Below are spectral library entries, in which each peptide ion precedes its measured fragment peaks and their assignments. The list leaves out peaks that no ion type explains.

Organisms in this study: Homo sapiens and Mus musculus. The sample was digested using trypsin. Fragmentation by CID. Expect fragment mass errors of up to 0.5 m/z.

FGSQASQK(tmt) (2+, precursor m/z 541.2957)
205.2; 4 "b2" | 292.2; 3 "b3" | 376.3; 58 "y1" | 386.9; 10 "y5-H2O^2+" | 395.8; 7 "y5^2+"
420.3; 11 "b4" | 430.5; 13 "y6-H2O^2+" | 439.3; 17 "y6^2+" | 463.2; 4 "a5" | 467.7; 4 "y7^2+"
473.2; 15 "b5-H2O" | 491.3; 30 "b5" | 492.2; 2 "b5 isotope" | 504.4; 48 "y2" | 505.3; 2 "y2 isotope"
532.4; 77 "parent-H2O^2+" | 560.2; 11 "b6-H2O" | 591.4; 100 "y3" | 592.4; 4 "y3 isotope" | 662.3; 52 "y4"
688.2; 11 "b7-H2O" | 706.3; 9 "b7"
Reliability: 0.99

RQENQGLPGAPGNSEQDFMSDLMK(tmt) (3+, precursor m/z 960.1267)
507.2; 11 "y2" | 620.3; 8 "y3" | 656.3; 10 "b5" | 822.3; 8 "y5" | 826.5; 50 "b7"
827.4; 3 "b7 isotope" | 890.1; 6 "b17^2+" | 914.5; 100 "y14^2+" | 1026.9; 52 "y17^2+" | 1051.4; 29 "b10"
1100.6; 8 "y7" | 1112.1; 10 "y19^2+" | 1176.1; 5 "y20^2+" | 1252.2; 6 "b23^2+" | 1319.7; 7 "b13"
Reliability: 0.99

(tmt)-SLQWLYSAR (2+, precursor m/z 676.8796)
317.2; 27 "b1" | 496.2; 25 "y4" | 558.4; 74 "b3" | 609.3; 34 "y5" | 668.0; 75 "parent-H2O^2+"
744.3; 84 "b4" | 795.3; 72 "y6" | 857.4; 100 "b5" | 923.4; 24 "y7" | 1020.5; 41 "b6"
1036.4; 24 "y8" | 1089.5; 19 "b7-H2O" | 1107.6; 25 "b7"
Reliability: 0.99